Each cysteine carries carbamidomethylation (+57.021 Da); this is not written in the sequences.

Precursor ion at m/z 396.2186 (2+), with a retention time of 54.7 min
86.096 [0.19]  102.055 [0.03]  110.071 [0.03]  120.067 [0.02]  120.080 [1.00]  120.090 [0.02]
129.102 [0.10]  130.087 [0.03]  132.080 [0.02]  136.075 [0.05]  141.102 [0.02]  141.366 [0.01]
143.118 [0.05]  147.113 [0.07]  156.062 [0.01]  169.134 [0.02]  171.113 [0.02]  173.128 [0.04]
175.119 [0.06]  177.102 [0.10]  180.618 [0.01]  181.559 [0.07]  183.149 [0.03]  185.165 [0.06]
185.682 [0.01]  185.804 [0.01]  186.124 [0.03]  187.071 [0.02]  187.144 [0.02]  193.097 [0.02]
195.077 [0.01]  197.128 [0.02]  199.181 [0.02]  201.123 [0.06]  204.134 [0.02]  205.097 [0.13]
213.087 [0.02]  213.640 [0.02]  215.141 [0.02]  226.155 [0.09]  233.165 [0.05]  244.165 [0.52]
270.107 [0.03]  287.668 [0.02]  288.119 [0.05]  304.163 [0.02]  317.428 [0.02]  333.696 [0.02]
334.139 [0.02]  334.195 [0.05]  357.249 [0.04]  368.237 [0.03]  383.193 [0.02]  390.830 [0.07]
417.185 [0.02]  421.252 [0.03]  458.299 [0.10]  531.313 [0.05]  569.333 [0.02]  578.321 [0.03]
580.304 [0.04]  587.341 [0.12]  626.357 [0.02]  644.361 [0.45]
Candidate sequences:
1) FGETLPK: 0.99
Modifications: none; Chemical formula: C37H58N8O11; Monoisotopic mass: 790.4225 Da; Precursor mass error: +0.2 ppm; Cleavages seen: 6 of 6; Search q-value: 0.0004; Organism: Mus musculus
Assignments: 86.096 is imm(L/I), 102.055 is imm(E), 120.080 is imm(F), 129.102 is y1-18, 130.087 is y1-17, 147.113 is y1, 177.102 is a2, 187.071 is GE internal, 205.097 is b2, 226.155 is y2-18, 244.165 is y2, 270.107 is GET-18 internal, 288.119 is GET internal, 334.139 is b3, 357.249 is y3, 458.299 is y4, 569.333 is y5-18, 587.341 is y5, 644.361 is y6

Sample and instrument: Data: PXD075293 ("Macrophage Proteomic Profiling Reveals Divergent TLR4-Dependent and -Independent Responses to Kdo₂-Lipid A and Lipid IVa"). Taxon: Mus musculus. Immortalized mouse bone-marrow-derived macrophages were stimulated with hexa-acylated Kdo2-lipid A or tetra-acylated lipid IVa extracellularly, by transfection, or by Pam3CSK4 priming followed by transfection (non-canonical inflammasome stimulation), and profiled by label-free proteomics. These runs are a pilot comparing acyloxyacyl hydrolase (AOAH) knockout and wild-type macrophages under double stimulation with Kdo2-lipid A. Sample details: strain: immortalized bone-marrow-derived macrophages (iBMDM); material: cells; genotype: wild type; treatment: Pam3CSK4 priming then transfected Kdo2-lipid A (double stimulation); time: 6 h priming then 24 h transfection. Proteolysis: trypsin. Instrument = LTQ Orbitrap Elite; fragmentation = HCD.